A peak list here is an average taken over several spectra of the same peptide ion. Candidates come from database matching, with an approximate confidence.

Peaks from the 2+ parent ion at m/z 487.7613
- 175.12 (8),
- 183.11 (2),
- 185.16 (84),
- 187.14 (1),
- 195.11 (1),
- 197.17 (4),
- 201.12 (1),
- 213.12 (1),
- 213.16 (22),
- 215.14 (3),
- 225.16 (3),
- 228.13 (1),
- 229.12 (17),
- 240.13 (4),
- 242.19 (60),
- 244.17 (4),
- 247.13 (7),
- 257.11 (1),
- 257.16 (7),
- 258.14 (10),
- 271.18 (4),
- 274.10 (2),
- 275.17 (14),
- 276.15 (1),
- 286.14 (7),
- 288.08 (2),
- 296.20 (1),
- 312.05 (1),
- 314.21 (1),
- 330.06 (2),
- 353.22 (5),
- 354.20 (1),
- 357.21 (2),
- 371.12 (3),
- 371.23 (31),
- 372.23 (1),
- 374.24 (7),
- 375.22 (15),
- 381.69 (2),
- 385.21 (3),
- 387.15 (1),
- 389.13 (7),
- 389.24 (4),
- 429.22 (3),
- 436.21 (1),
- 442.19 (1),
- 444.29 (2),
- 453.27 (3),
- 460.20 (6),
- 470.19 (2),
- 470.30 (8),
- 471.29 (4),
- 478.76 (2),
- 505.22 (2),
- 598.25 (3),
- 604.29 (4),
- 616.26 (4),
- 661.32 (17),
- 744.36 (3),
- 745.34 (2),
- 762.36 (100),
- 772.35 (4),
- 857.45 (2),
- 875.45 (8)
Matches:
* VITGDDVQK (0.99)
Mods: none
Monoisotopic mass: 973.5080 Da
Explained intensity: 64%
Protein's organism: Escherichia coli
Residues the ladder does not order: Q8-K9
Annotation: 762.36: y7; 185.16: a2; 371.23: b4; 213.16: b2; 661.32: y6; 275.17: y2; 258.14: y2-NH3; 875.45: y8; 389.13: internal TGDD; 374.24: y3; 257.16: y2-H2O; 353.22: b4-H2O; 604.29: y5; 429.22: y8-H2O^2; 744.36: y7-H2O; 215.14: internal IT; 745.34: y7-NH3; 478.76: precursor-H2O^2; 288.08: internal GDD; 357.21: y3-NH3; 274.10: internal TGD; 381.69: y7^2; 387.15: internal GDDV; 314.21: b3; 372.23: b4 isotope; 228.13: internal VQ; 296.20: b3-H2O; 187.14: internal IT-CO

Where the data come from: Origin (species): Escherichia coli. The fragments were produced by HCD.